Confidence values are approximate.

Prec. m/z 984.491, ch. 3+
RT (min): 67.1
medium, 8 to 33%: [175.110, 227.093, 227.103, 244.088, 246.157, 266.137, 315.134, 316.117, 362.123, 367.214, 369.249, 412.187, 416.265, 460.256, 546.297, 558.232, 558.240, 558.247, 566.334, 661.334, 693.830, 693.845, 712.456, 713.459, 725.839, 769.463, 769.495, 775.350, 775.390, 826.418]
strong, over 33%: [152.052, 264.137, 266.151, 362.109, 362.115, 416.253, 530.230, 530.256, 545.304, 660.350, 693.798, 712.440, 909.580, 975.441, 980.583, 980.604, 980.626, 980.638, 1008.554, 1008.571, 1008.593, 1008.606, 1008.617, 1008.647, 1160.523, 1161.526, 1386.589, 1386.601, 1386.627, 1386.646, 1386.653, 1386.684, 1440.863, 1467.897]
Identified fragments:
246.157: y2
416.265: y4
545.304: y5
775.350: y7
975.441: y9
1160.523: y11
1386.601: y13
693.798: y13 2+
712.440: b6
769.463: b7
1008.593: b10
Match: LRVTIEGPAAPPS(ph)PVPEANEADDEAVAR, fairly confident
Mods: phosphorylation on S13 | Theoretical neutral mass: 2950.4073 Da | Organism: Chlamydomonas reinhardtii | Neutral mass: 2950.451 Da | Stretches of unproven order: L1-E6, P8-A10, P11-V15, P16-E17, A18-N19, E20-A21, A25-V26, A27-R28

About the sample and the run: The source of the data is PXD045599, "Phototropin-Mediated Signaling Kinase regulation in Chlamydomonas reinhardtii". Taxon: Chlamydomonas reinhardtii. The peptides result from digestion with trypsin. Analysis was carried out on TripleTOF 5600.